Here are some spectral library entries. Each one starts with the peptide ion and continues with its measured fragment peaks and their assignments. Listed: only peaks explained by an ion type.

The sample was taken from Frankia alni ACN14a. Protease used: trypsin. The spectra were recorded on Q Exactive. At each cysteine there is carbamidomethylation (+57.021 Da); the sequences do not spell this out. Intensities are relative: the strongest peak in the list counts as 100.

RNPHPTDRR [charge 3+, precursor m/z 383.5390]
110.072 65 imm H
112.087 43 imm R-NH3
157.109 16 y1-H2O+
166.114 98 y2++
175.119 78 y1+
253.136 28 b4++
254.125 9 b2-NH3+
271.152 29 b2+
314.165 13 y5-NH3++
322.677 100 y5++
368.204 14 b3+
377.536 70 precursor-H2O+++
377.865 72 precursor-NH3+++
477.270 55 a4+
487.751 10 b8++
496.756 26 y8++
505.264 92 b4+
626.344 13 y5-H2O+
627.316 14 y5-NH3+
644.347 17 y5+
818.394 11 b7+
How sure: firm, 99%

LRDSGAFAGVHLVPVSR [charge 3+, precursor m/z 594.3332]
175.119 32 y1+
197.129 9 int. VP
223.155 15 int. HL-CO
251.150 22 int. HL
253.166 9 b2-NH3+
284.161 8 int. PVS
404.246 49 y7++
441.247 12 y4-NH3+
458.272 100 y4+
556.286 75 b11++
557.346 79 y5+
600.309 13 b6+
612.828 24 b12++
662.364 12 b13++
670.425 95 y6+
747.379 16 b7+
807.484 44 y7+
818.421 9 b8+
875.437 60 b9+
946.510 62 a10+
974.506 87 b10+
How sure: firm, 99%

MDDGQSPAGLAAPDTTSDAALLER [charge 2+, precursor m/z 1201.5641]
175.119 8 y1+
226.119 3 int. PAG
301.114 3 int. DGQ
304.161 5 y2+
339.205 4 int. PAGL
362.101 3 b3+
410.241 6 int. PAGLA
416.143 3 int. DDGQ
417.247 5 y3+
481.277 8 int. PAGLAA
530.330 4 y4+
547.179 4 b5+
601.368 3 y5+
616.204 4 b6-H2O+
634.210 7 b6+
672.405 18 y6+
874.460 4 y8+
884.959 5 y18++
954.403 3 b10-H2O+
972.413 4 b10+
975.515 4 y9+
1025.441 4 b11-H2O+
1043.452 5 b11+
1076.559 16 y10+
1114.492 5 b12+
1191.588 4 y11+
1270.633 3 y12-H2O+
1288.638 100 y12+
1359.676 42 y13+
1430.713 46 y14+
1543.800 9 y15+
1600.819 20 y16+
1768.913 35 y18+
1855.944 8 y19+
How sure: firm, 99%

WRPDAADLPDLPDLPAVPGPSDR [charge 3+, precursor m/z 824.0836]
175.119 17 y1+
185.092 6 int. PS
213.087 53 int. PD
268.165 10 int. PAV
314.656 13 y6++
326.171 29 int. DLP
531.252 8 y5+
538.246 7 b4-NH3+
555.268 6 b4+
569.269 7 b10++
625.813 5 b11++
626.309 6 b5+
628.305 96 y6+
727.374 9 y7+
798.408 8 y8+
812.368 36 b7+
895.464 100 y9+
925.453 38 b8+
1008.549 14 y10+
1123.572 7 y11+
1137.534 54 b10+
1220.629 32 y12+
1250.618 31 b11+
1462.704 15 b13+
1575.791 10 b14+
How sure: firm, 99%